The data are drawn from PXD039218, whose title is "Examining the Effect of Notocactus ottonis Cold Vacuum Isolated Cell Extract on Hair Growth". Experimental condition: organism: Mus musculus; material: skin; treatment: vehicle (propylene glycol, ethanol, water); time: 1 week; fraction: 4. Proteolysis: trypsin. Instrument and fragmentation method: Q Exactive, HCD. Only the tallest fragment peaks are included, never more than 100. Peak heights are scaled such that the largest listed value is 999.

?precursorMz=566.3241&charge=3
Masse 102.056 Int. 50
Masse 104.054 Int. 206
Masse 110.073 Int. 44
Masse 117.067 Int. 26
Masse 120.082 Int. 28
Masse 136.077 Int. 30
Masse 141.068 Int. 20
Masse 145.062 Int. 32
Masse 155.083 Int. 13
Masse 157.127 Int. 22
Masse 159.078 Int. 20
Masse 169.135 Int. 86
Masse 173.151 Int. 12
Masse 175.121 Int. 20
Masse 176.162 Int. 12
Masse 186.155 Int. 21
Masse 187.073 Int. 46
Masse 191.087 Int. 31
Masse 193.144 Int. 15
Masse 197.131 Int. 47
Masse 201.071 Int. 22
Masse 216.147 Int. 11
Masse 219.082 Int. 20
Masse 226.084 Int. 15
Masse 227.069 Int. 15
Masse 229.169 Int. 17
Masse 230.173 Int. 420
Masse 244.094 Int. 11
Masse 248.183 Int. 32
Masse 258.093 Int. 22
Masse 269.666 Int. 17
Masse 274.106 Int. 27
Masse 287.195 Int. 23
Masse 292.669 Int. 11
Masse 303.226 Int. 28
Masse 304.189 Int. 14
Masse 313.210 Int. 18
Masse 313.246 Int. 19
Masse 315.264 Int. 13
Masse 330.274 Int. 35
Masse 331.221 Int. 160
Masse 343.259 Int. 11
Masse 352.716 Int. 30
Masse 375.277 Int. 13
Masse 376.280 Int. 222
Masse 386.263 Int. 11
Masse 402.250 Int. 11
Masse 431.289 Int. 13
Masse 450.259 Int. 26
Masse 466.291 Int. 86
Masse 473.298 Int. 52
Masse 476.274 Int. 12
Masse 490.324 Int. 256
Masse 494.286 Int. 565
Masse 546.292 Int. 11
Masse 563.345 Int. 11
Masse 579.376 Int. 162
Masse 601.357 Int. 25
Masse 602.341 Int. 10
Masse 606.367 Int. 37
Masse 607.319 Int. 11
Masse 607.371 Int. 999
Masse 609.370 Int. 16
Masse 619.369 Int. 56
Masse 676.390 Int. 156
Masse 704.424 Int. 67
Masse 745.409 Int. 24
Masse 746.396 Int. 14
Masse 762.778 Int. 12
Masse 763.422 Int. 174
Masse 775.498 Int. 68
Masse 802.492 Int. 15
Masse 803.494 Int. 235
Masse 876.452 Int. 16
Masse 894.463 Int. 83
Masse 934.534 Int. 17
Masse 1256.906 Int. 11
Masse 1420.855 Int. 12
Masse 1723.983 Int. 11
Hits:
1) [+229.1629]-TYIPVMSGENK[+229.1629]: firm
Formula: C70[13C]8H127N15[15N]2O22S
Calculated monoisotopic mass: 1695.9271 Da
Mass error: +13.7 ppm
Matched intensity: 86%
Cleavages seen: 10 of 10
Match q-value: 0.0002
Source protein: Titin (Ttn, A2ASS6)
Residues: 16314-16324
Assignments: imm. E 102.056, imm. M 104.054, internal SG-CO 117.067, imm. Y 136.077, internal SG 145.062, internal GE-CO 159.078, internal PV-CO 169.135, internal GE 187.073, internal MS-CO 191.087, internal PV 197.131, internal MS-H2O 201.071, internal MS 219.082, internal EN-H2O 226.084, intact tag 230.173, internal EN 244.094, internal SGE 274.106, a1+ 303.226, b1+ 331.221, y1+ 376.280, a2+ 466.291, y2-NH3+ 473.298, b2-H2O+ 476.274, y2+ 490.324, b2+ 494.286, a3+ 579.376, y3-H2O+ 601.357, y9++ 602.341, b3+ 607.371, y3+ 619.369, y4+ 676.390, b4+ 704.424, y5-H2O+ 745.409, y5-NH3+ 746.396, y5+ 763.422, a5+ 775.498, b5+ 803.494, y6-H2O+ 876.452, y6+ 894.463, b6+ 934.534